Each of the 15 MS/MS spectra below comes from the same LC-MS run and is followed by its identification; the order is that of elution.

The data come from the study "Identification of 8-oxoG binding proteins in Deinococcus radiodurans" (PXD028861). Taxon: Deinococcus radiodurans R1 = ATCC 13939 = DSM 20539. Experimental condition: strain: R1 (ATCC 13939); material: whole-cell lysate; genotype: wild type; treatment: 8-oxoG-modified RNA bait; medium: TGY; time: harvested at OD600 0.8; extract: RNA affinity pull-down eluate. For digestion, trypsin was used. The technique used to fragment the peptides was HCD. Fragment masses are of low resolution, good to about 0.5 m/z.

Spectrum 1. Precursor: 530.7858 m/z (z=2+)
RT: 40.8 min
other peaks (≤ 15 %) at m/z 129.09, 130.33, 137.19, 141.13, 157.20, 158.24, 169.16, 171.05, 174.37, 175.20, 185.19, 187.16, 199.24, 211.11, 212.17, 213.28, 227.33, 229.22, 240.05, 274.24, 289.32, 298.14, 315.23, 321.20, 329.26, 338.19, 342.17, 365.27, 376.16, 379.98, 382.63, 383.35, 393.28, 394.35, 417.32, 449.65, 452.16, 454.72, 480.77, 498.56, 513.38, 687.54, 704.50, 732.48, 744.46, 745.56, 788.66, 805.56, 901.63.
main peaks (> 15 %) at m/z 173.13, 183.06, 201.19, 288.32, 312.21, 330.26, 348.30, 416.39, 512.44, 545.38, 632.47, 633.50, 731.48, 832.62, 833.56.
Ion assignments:
157.20,y(1)-H2O
175.20,y(1)
201.19,a(2)
211.11,b(2)-H2O
229.22,b(2)
288.32,y(2)
312.21,b(3)-H2O
330.26,b(3)
416.39,y(4)
417.32,y(4) 13C
545.38,y(5)
632.47,y(6)
633.50,y(6) 13C
731.48,y(7)
732.48,y(7) 13C
832.62,y(8)
833.56,y(8) 13C
Proposed peptide: EVTVSEGALR [99%]
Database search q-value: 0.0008

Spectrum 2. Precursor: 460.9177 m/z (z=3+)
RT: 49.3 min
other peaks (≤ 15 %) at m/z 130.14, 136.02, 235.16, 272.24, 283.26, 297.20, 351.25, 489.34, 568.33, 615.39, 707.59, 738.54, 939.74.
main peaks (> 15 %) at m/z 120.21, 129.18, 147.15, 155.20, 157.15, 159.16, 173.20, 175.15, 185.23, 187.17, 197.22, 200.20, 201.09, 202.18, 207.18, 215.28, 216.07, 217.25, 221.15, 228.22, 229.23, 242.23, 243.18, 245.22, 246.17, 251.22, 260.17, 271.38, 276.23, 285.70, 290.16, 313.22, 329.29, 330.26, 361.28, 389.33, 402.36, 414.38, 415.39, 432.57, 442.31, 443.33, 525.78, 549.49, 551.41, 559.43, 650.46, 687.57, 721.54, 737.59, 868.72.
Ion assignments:
120.21,Imm-F
157.15,y(1)-H2O
159.16,y(3)^2
175.15,y(1)
215.28,a(2)
228.22,y(2)-H2O
229.23,y(2)-NH3
276.23,y(5)^2
361.28,y(7)^2
414.38,y(4)
415.39,y(4) 13C
442.31,b(4)
551.41,y(5)
559.43,b(11)-H2O^2
568.33,b(11)^2
650.46,y(6)
721.54,y(7)
939.74,y(9)
Proposed peptide: ELAQAFAVHPAAR [99%]
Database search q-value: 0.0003

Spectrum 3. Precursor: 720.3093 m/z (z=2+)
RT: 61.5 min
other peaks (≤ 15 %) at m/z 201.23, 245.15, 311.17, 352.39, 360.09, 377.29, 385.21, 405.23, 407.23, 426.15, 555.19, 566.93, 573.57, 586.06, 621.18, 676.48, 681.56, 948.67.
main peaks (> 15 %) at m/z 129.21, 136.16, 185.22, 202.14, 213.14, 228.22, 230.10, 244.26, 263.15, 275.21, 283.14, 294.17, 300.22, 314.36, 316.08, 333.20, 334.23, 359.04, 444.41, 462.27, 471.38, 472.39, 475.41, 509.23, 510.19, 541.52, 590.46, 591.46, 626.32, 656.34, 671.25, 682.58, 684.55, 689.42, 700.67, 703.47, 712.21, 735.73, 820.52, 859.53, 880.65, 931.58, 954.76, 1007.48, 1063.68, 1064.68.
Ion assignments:
129.21,y(1)-H2O
202.14,a(2)
213.14,b(2)-NH3
230.10,b(2)
333.20,y(3)
377.29,b(3)
462.27,y(4)
590.46,y(5)
591.46,y(5) 13C
689.42,y(6)
820.52,y(7)
1063.68,y(9)
1064.68,y(9) 13C
Proposed peptide: DNFDQMVQEGEK [99%]
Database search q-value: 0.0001

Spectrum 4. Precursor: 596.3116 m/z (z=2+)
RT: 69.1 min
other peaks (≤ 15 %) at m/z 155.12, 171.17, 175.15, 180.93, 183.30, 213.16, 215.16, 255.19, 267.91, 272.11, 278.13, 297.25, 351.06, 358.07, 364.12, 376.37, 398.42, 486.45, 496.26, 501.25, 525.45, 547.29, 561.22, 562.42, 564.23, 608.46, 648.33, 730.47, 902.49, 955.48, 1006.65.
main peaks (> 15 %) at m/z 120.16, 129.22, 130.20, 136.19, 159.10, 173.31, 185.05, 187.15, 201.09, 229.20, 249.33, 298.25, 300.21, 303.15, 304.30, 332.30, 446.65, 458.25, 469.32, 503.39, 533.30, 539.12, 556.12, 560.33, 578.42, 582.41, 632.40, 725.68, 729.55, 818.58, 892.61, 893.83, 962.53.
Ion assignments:
120.16,Imm-F
129.22,y(1)-H2O
136.19,Imm-Y
159.10,a(2)
187.15,b(2)
300.21,b(3)
332.30,y(4)
469.32,y(5)
503.39,y(9)^2
582.41,y(6)
729.55,y(7)
730.47,y(7) 13C
892.61,y(8)
Proposed peptide: DALYFLHAGGK [99%]
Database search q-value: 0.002

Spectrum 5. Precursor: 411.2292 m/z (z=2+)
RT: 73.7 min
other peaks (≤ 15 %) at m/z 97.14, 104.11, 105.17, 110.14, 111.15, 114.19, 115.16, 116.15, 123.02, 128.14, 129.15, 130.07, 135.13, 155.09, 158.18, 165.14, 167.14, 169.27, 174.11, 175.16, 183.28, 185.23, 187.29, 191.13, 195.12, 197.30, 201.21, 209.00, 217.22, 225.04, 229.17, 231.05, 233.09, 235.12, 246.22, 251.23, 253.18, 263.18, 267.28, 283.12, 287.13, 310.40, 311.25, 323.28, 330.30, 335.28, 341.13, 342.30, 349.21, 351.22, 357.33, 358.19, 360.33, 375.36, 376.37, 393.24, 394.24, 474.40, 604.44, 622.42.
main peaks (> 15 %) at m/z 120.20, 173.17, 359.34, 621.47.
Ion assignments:
120.20,Imm-F
158.18,y(1)-NH3
173.17,a(2)
175.16,y(1)
201.21,b(2)
229.17,y(2)-NH3
246.22,y(2)
342.30,y(3)-NH3
359.34,y(3)
360.33,y(3) 13C
474.40,y(4)
604.44,y(5)-NH3
621.47,y(5)
622.42,y(5) 13C
Proposed peptide: SIFDLAR [99%]
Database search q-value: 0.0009

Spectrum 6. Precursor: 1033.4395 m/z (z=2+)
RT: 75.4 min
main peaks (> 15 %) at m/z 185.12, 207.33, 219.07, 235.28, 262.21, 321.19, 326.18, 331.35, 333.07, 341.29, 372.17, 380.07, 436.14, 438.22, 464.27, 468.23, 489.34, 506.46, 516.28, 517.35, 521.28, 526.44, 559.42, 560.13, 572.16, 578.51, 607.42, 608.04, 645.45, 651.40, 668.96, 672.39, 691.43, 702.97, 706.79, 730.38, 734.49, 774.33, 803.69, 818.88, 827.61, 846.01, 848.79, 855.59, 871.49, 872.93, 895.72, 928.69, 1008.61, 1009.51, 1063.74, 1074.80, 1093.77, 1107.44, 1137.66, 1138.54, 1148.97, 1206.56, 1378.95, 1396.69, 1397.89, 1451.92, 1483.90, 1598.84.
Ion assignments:
207.33,a(2)
235.28,b(2)
516.28,y(6)
848.79,y(9)
1008.61,y(10)
1009.51,y(10) 13C
1396.69,y(14)
1483.90,y(15)
Proposed peptide: SFSFNSPYGAC[Carbamidomethyl]GDC[Carbamidomethyl]AGIGAK [90%]
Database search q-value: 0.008

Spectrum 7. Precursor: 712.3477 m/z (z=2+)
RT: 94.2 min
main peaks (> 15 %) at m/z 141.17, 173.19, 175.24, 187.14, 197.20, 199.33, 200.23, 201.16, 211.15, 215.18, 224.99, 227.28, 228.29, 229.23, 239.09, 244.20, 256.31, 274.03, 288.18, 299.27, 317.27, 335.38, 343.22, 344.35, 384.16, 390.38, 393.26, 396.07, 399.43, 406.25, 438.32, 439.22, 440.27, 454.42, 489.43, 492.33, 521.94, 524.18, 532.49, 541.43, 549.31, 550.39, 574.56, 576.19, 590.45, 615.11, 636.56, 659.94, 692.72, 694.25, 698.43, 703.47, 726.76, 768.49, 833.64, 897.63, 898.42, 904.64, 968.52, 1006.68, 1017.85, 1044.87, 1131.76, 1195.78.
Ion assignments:
175.24,y(1)
201.16,a(2)
211.15,b(2)-H2O
288.18,y(2)
343.22,b(3)
438.32,b(4)-H2O
439.22,b(4)-NH3
532.49,y(9)-H2O^2 or y(4)-H2O
541.43,y(9)^2
550.39,y(4)
703.47,p-H2O^2
768.49,y(6)
897.63,y(7)
968.52,y(8)
1195.78,y(10)
Proposed peptide: VENLAEAFM[Oxidation]DLR [99%]
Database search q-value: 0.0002

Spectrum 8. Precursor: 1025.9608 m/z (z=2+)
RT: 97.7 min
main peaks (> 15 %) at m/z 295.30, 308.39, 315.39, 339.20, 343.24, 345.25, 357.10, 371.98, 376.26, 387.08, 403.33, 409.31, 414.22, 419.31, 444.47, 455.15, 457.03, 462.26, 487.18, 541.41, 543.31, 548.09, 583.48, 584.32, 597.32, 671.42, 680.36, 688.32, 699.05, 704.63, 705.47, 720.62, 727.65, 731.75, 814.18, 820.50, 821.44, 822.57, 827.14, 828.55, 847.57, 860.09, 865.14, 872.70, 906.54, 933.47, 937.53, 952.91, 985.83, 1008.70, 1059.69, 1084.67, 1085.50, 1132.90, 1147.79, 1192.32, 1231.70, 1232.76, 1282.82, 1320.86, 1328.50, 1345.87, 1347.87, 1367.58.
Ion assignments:
403.33,b(4)-H2O
409.31,y(3)
688.32,b(7)-H2O
820.50,b(8)
822.57,y(7)
937.53,y(8)
1084.67,y(9)
1085.50,y(9) 13C
1231.70,y(10)
1345.87,y(11)
Proposed peptide: AAYDEGVNFFDQADVYAR [90%]
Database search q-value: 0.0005

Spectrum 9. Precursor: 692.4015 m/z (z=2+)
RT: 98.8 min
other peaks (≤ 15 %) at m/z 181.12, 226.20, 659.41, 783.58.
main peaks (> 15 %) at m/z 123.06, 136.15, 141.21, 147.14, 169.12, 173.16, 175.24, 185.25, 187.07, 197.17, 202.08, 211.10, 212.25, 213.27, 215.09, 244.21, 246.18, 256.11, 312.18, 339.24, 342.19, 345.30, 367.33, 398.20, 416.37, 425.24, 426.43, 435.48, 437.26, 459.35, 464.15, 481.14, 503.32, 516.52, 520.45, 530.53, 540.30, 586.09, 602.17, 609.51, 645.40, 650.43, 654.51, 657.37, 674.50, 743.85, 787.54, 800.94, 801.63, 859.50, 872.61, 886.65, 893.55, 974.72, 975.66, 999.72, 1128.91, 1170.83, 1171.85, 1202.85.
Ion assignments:
175.24,y(1)
246.18,y(2)
256.11,b(3)
345.30,y(3)
367.33,b(4)-H2O
459.35,y(5)
659.41,y(7)
787.54,y(8)
886.65,y(9)
999.72,y(10)
1128.91,y(11)
Proposed peptide: GVVELVQSLGGVAR [90%]
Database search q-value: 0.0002

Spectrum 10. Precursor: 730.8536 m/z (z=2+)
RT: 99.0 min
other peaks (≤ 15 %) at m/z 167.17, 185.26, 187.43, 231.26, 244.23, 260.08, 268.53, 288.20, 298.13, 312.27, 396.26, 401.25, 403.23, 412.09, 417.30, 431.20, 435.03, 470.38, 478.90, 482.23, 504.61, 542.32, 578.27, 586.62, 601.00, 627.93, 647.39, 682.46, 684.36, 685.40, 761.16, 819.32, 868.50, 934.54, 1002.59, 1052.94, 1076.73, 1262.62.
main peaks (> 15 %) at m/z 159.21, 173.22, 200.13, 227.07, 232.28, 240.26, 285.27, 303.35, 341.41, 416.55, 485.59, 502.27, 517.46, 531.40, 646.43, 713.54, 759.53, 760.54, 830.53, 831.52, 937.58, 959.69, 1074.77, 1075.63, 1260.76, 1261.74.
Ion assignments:
159.21,Imm-W
173.22,a(2)
232.28,y(2)
285.27,y(3)-H2O
303.35,y(3)
416.55,y(4)
502.27,b(4)
531.40,y(5)
646.43,y(6)
647.39,y(6) 13C
684.36,b(6)-H2O
759.53,y(7)
760.54,y(7) 13C
830.53,y(8)
959.69,y(9)
1074.77,y(10)
1075.63,y(10) 13C
1260.76,y(11)
1261.74,y(11) 13C
Proposed peptide: VTWDEALDDIAGR [99%]
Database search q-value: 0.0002

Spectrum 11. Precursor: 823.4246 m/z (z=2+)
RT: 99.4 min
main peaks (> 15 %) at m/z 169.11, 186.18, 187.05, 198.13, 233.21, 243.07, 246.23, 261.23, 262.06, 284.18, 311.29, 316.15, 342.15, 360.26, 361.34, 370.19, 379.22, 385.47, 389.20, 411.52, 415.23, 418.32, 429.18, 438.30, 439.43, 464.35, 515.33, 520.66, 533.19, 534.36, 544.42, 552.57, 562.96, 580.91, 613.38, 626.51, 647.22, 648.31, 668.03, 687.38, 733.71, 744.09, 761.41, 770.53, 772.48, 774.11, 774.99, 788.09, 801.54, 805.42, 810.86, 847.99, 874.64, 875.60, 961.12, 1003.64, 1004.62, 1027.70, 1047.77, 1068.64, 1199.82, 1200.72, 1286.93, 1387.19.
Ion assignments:
233.21,a(2)
261.23,b(2)
342.15,b(3)-H2O
360.26,b(3)
361.34,y(3)
418.32,y(4)
515.33,y(5)-H2O
533.19,y(5)
534.36,y(5) 13C
544.42,b(5)
648.31,y(6)
761.41,y(7)
772.48,b(7)
874.64,y(8)
875.60,y(8) 13C
1003.64,y(9)
1199.82,y(11)
1200.72,y(11) 13C
1286.93,y(12)
Proposed peptide: FLVSPVEILDDGEGR [99%]
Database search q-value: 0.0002

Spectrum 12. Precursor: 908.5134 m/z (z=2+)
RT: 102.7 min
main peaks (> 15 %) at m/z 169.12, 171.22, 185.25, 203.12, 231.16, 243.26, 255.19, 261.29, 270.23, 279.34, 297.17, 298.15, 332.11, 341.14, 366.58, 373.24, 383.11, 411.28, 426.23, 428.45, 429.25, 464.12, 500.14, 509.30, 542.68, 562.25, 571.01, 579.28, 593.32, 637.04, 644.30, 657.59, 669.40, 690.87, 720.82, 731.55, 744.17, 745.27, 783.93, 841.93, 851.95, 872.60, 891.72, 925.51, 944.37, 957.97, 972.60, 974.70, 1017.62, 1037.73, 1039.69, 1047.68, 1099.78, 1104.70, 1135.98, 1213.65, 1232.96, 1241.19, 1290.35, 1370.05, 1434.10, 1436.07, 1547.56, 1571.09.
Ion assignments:
171.22,b(2)
270.23,b(3)
373.24,y(3)
383.11,b(4)
509.30,b(6)-H2O
644.30,y(6)
1135.98,y(11)
1232.96,y(12)
1434.10,y(15)
Proposed peptide: VAVIGSGPSGIYAAEALLK [90%]
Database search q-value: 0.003

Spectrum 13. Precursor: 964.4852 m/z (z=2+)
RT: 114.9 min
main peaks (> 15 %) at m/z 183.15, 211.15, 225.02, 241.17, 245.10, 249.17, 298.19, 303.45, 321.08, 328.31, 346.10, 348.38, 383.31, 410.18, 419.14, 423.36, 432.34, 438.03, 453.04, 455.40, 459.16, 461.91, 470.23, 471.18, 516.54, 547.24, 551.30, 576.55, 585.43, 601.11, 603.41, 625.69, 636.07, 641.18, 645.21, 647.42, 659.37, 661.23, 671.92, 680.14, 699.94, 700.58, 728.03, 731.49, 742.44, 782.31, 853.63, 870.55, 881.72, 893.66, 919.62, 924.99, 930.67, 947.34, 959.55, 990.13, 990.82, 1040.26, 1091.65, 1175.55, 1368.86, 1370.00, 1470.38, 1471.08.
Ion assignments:
245.10,b(2)
303.45,y(3)
328.31,b(3)-H2O
346.10,b(3)
459.16,b(4)
585.43,y(6)-NH3
731.49,y(7)
742.44,a(7)
881.72,b(8)-H2O
930.67,y(9)
1368.86,y(13)
1370.00,y(13) 13C
Proposed peptide: EDTLTPIEVAQEIADAGR [90%]
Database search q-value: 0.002

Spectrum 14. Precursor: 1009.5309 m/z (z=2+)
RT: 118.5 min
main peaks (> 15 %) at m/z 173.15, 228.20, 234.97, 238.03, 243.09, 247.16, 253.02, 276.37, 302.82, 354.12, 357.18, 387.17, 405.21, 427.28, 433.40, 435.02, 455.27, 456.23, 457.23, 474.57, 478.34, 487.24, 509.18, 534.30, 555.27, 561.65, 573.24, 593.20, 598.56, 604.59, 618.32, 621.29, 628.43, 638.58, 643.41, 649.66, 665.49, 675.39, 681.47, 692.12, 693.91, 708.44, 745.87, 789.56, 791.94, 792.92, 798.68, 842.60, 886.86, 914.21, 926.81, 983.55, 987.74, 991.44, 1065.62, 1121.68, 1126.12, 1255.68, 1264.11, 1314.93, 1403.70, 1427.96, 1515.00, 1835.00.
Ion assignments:
247.16,b(2)
886.86,y(17)^2
991.44,b(10)
1314.93,y(12)
1427.96,y(13)
1515.00,y(14)
Proposed peptide: FVAGESIESAIQAVQALER [90%]
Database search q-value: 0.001

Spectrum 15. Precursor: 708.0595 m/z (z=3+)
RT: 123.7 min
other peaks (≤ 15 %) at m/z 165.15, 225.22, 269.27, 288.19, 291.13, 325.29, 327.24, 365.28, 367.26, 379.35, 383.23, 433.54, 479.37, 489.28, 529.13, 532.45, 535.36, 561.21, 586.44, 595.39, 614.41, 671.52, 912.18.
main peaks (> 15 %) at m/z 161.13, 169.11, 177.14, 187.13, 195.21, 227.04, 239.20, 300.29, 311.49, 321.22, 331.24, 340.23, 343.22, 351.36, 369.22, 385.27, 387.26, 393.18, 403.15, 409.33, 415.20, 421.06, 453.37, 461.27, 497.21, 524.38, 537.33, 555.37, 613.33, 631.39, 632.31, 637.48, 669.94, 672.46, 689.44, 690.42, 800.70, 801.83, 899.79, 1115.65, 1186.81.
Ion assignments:
169.11,b(2)-H2O
187.13,b(2)
300.29,b(3)
325.29,y(3)-H2O
343.22,y(3)
379.35,b(4)-H2O
453.37,y(4)-H2O
800.70,y(7)
801.83,y(7) 13C
899.79,y(8)
912.18,y(17)^2
1115.65,y(10)
1186.81,y(11)
Proposed peptide: DAIPELIALADTVSEIQPVK [90%]
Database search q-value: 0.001